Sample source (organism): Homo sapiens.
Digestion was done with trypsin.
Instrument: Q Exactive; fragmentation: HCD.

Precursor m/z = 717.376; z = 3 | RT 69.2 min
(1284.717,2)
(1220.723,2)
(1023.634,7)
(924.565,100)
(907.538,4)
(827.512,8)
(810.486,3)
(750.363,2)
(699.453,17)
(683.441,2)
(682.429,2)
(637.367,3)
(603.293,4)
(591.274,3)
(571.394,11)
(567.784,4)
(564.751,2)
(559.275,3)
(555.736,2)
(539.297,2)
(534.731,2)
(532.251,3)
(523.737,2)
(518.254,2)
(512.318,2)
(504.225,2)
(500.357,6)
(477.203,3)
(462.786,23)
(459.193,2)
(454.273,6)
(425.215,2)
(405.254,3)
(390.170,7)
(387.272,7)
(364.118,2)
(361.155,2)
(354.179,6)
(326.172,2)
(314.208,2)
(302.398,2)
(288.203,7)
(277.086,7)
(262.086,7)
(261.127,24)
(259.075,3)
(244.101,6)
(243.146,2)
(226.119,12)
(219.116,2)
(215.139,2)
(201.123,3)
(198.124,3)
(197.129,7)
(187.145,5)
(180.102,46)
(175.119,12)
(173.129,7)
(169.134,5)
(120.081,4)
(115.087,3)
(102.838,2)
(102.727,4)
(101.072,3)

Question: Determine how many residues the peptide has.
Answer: Peptide length = 17 residues.

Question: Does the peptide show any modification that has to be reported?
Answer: Yes. Modification entry: oxidation on M2, a diglycine remnant of ubiquitin on K6 and oxidation on M8.

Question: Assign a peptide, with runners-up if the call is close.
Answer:
1. IM[Oxidation]ESFK[GG]NM[Oxidation]VPQQALVIR | 99%

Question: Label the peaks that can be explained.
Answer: 924.57 y8, 261.13 b2, 462.79 y8²⁺, 699.45 y6, 226.12 int. PQ, 175.12 y1, 571.39 y5, 827.51 y7, 288.20 y2, 387.27 y3, 197.13 b2-CH4SO, 277.09 int. M[Oxidation]E, 1023.63 y9, 390.17 b3, 262.09 int. NM[Oxidation], 354.18 int. PQQ, 500.36 y4, 454.27 y8-NH3²⁺, 907.54 y8-NH3, 120.08 imm(F), 603.29 int. K[GG]NM[Oxidation]V, 477.20 b4, 810.49 y7-NH3, 198.12 int. PQ-CO, 637.37 int. PQQALV, 101.07 imm(Q), 259.08 int. M[Oxidation]E-H2O, 425.22 int. PQQA, 504.23 int. K[GG]NM[Oxidation], 364.12 int. M[Oxidation]ES, 459.19 b4-H2O, 555.74 b8-NH3²⁺, 682.43 y6-NH3, 1284.72 y11, 361.16 int. NM[Oxidation]V, 326.17 b3-CH4SO, 512.32 y9²⁺

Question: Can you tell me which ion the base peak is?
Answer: Ion: y8. m/z: 924.565. Corresponds to the last 8 residues (PQQALVIR), charge 1+.

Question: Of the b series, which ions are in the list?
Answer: b2, b3 and b4.